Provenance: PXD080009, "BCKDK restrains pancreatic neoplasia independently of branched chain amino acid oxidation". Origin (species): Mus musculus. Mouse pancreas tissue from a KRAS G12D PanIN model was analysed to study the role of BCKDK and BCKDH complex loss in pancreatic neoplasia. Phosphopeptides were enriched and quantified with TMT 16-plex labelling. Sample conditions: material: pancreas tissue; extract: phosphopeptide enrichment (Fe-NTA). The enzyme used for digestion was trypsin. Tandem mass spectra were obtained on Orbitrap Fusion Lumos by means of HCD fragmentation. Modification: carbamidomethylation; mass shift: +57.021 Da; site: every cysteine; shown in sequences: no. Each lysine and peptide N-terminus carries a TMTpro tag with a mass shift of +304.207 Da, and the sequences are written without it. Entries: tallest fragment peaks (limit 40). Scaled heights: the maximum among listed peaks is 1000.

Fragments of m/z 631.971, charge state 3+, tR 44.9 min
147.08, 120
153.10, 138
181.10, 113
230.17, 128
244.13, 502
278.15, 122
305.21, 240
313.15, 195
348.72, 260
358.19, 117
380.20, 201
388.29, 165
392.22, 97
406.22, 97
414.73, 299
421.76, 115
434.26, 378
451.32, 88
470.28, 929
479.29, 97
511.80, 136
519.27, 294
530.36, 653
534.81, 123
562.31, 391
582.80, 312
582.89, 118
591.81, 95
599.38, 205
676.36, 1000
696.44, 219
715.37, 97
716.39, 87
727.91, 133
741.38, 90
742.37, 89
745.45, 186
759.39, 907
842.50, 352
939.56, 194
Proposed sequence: EQNT(+79.97)PPKS(+79.97)PQ
How sure: 0.99
Matched intensity: 64%
Bond coverage: 6 of 9
Source protein: La-related protein 4B (Larp4b, Q6A0A2)
Location: 732-741
Taxon: Mus musculus
Measured neutral mass: 1892.891 Da
Peaks accounted for:
* 147.08 = y1
* 244.13 = y2
* 305.21 = whole tag
* 313.15 = y3-H3PO4
* 421.76 = y5-H3PO4^2
* 434.26 = b1
* 470.28 = y6-H3PO4^2
* 519.27 = y6^2
* 530.36 = internal PK
* 562.31 = b2
* 676.36 = b3
* 745.45 = y4-H3PO4
* 759.39 = b4-H3PO4
* 842.50 = y5-H3PO4
* 939.56 = y6-H3PO4